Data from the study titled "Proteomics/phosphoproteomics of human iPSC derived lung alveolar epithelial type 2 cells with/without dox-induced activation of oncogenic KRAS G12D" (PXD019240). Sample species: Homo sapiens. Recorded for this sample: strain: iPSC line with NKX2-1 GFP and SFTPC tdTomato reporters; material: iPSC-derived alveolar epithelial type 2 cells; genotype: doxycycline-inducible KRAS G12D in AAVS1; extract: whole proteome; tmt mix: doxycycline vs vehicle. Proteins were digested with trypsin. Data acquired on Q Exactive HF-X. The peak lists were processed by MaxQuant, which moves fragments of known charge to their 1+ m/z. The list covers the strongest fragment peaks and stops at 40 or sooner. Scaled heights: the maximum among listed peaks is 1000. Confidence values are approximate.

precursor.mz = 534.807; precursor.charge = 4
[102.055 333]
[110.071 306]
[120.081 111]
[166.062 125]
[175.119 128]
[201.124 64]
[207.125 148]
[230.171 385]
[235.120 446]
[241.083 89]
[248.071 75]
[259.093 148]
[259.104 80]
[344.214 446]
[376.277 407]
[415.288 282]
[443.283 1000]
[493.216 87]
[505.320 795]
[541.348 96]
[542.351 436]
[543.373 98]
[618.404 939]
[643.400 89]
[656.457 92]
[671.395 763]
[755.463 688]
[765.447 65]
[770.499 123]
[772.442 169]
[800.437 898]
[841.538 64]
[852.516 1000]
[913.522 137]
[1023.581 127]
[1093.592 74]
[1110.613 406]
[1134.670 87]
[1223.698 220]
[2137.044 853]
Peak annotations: 443.283: b_2, 852.516: y_5, 618.404: y_3, 800.437: b_5, 505.320: y_2, 671.395: b_4, 755.463: y_4, 235.120: internal PH, 344.214: b_1, 542.351: b_3, 376.277: y_1, 1110.613: y_8, 230.171: cleaved tag, 102.055: Imm-E, 110.071: Imm-H, 415.288: a_2, 1223.698: y_9, 772.442: a_5, 207.125: internal PH-28, 259.093: internal EE, 913.522: b_6, 1023.581: y_7, 643.400: a_4, 241.083: internal EE-18, 259.104: internal SGN, 1093.592: y_8-17, 201.124: internal LS
ID: [TMT6plex]-NVVEELLSGNPHIEK[TMT6plex] (firm, 99%)
Modifications: a TMT 6/10/11-plex tag on the N-terminus and a TMT 6/10/11-plex tag on K15
Elemental formula: C89[13C]8H160N22[15N]2O29
Source protein: Calcineurin B homologous protein 3 (TESC, Q96BS2)
Location: 137-151
Observed mass: 2135.199 Da